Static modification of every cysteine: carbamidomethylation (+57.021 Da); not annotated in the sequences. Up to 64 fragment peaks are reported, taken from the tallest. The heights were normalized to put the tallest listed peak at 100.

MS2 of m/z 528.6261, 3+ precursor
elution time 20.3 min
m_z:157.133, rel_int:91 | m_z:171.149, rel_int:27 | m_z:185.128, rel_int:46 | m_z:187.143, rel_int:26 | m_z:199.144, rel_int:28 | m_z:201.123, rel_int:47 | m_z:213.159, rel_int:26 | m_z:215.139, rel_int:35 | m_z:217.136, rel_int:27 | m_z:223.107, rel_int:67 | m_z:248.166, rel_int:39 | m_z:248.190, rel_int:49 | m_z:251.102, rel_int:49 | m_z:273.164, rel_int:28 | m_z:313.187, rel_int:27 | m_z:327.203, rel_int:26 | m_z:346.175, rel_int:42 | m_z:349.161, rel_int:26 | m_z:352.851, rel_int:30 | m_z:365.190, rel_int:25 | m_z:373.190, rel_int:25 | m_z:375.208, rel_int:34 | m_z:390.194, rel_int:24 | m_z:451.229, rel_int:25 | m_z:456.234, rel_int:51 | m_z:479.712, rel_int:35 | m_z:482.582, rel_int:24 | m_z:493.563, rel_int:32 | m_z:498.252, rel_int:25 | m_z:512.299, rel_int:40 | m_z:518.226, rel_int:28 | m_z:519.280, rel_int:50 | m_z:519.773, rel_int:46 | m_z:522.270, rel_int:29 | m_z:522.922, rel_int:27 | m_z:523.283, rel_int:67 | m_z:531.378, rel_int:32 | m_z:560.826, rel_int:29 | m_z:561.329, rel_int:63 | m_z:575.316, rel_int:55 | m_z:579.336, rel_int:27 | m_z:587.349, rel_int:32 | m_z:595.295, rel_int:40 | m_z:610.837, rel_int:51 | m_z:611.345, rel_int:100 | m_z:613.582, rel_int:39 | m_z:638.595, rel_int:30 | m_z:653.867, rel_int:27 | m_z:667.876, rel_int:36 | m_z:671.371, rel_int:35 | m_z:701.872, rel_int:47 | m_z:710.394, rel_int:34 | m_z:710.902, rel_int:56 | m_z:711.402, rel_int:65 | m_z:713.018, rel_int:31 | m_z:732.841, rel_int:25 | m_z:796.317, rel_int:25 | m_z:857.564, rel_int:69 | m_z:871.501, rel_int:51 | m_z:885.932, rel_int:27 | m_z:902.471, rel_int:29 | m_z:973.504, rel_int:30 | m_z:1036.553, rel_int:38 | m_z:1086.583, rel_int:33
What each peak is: y(2) +PK(+4) (248.190); y(9) (1036.553); y(10)++ +I (575.316); y(11)++ +A (610.837); y(13)++ +SI (710.902); b(2) +YS (251.102); b(3)-H2O (346.175); a(2) (223.107); y(13)++ 13C (711.402)
ID: YSIAITWGGHHIPK(+4)
Certainty: fair
Next best: none
Measured neutral mass: 1582.856 Da

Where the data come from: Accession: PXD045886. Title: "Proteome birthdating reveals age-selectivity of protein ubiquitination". Derived from Homo sapiens. Sample conditions: treatment: vehicle (DMSO). Enzyme used for proteolysis: trypsin. Which instrument and fragmentation? Orbitrap Fusion Lumos and HCD.